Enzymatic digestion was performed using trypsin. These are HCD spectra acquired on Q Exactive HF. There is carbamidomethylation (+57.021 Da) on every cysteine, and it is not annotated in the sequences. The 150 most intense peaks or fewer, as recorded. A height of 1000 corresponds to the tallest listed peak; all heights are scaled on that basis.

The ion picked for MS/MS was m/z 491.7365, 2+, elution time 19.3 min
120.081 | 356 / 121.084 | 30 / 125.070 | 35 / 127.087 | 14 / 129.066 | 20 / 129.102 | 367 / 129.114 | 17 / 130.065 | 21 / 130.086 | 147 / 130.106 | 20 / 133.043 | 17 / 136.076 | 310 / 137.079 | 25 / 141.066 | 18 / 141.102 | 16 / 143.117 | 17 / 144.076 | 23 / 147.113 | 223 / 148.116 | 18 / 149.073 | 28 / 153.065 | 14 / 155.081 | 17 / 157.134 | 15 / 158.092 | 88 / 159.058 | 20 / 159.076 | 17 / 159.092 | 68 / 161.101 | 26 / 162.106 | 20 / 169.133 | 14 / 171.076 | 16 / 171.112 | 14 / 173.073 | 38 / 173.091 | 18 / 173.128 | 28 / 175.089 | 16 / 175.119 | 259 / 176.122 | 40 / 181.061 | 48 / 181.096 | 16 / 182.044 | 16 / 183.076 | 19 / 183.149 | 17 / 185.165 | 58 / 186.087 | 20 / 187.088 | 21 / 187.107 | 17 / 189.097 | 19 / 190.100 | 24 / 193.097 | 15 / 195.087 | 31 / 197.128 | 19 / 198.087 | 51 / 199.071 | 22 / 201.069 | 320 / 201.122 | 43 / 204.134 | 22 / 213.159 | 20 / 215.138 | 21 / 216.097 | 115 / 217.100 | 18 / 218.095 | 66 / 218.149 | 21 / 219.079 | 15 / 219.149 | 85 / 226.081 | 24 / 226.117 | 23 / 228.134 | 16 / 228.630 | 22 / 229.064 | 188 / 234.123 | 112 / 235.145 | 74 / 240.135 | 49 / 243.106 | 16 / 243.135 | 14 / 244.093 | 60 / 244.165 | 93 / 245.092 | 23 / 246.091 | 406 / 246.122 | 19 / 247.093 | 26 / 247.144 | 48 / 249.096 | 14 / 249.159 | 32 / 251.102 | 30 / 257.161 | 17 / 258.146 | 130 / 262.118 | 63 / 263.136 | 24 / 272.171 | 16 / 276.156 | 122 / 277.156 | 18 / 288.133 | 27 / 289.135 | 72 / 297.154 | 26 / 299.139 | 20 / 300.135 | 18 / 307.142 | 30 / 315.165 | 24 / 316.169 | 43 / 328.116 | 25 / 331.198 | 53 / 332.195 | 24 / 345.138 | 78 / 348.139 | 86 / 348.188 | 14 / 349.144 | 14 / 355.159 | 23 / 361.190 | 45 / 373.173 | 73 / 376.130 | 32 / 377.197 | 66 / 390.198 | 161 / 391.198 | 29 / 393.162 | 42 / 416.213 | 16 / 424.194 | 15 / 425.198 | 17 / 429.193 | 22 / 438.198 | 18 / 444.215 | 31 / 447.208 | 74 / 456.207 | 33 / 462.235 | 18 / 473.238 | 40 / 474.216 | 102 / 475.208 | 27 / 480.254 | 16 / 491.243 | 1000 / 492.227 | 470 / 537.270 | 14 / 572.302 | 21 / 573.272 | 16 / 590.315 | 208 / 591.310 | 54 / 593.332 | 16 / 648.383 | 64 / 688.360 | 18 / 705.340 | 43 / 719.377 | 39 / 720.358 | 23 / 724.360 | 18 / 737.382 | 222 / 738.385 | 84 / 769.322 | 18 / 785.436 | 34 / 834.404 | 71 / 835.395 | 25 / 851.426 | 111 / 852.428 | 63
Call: MNFVTNEK
Confidence: very high
Molecular formula: C42H67N11O14S
Calculated monoisotopic mass: 981.4590 Da
Precursor neutral mass: 981.458 Da
Residues the ladder does not order: V4-T5
Fragment annotation: [(147.113, "y1+"), (276.156, "y2+"), (390.198, "y3+"), (590.315, "y5+"), (737.382, "y6+"), (851.426, "y7+"), (246.091, "b2+"), (393.162, "b3+"), (129.102, "y1-H2O+"), (130.086, "y1-NH3+"), (258.146, "y2-H2O+"), (373.173, "y3-NH3+"), (473.238, "y4-H2O+"), (572.302, "y5-H2O+"), (719.377, "y6-H2O+"), (720.358, "y6-NH3+"), (834.404, "y7-NH3+"), (229.064, "b2-NH3+"), (376.130, "b3-NH3+"), (474.216, "b4-H2O+"), (218.095, "a2+"), (173.128, "int. VT-CO"), (198.087, "int. TN-H2O"), (201.122, "int. VT"), (216.097, "int. TN"), (219.149, "int. FV-CO"), (226.081, "int. NE-H2O"), (234.123, "int. NF-CO"), (244.093, "int. NE"), (247.144, "int. FV"), (262.118, "int. NF"), (297.154, "int. VTN-H2O"), (315.165, "int. VTN"), (345.138, "int. TNE"), (361.190, "int. NFV"), (462.235, "int. NFVT"), (120.081, "imm. F"), (121.084, "imm. F M+1"), (148.116, "y1+ M+1"), (217.100, "int. TN M+1"), (247.093, "b2+ M+1"), (277.156, "y2+ M+1"), (391.198, "y3+ M+1"), (738.385, "y6+ M+1"), (852.428, "y7+ M+1")]